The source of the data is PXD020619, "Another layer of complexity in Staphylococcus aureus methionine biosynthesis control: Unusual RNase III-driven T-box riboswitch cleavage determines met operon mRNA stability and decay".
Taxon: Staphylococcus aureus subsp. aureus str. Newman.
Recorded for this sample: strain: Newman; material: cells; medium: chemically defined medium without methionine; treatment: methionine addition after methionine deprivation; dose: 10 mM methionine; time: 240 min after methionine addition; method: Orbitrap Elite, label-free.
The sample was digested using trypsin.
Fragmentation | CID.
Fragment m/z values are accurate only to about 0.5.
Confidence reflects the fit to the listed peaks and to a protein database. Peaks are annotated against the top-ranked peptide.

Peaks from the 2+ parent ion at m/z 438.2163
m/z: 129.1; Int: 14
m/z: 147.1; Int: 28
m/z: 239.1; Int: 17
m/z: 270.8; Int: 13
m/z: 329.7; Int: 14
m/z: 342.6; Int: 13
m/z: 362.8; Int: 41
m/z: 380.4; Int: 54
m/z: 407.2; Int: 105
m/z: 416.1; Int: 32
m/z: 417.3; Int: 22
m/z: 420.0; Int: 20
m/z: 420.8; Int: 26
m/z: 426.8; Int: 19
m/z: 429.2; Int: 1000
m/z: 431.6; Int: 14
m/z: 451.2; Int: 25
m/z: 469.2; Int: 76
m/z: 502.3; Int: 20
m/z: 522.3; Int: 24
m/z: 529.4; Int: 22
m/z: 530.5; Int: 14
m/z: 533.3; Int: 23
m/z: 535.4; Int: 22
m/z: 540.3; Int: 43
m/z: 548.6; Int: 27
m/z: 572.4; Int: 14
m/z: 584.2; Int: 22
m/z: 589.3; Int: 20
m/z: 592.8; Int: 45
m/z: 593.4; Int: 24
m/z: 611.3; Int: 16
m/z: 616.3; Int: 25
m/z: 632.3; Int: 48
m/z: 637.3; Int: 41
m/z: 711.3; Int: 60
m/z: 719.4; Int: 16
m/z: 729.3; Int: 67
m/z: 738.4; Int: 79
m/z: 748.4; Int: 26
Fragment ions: 147.1 y1 | 407.2 y3 | 522.3 y4 | 637.3 y5 | 738.4 y6 | 239.1 b2 | 469.2 b4 | 616.3 b5 | 729.3 b6 | 129.1 y1-H2O | 451.2 b4-H2O | 711.3 b6-H2O | 429.2 precursor-H2O^2
Call: HTDDFLK [99%]
Modifications: none; Calculated mass: 874.4185 Da; Precursor mass error: -0.5 ppm; Cleavages seen: 6 of 6; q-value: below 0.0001; Protein: Mannosyl-glycoprotein endo-beta-N-acetylglucosamidase (NWMN_1667, A0A0H3KH72); Protein's organism: Staphylococcus aureus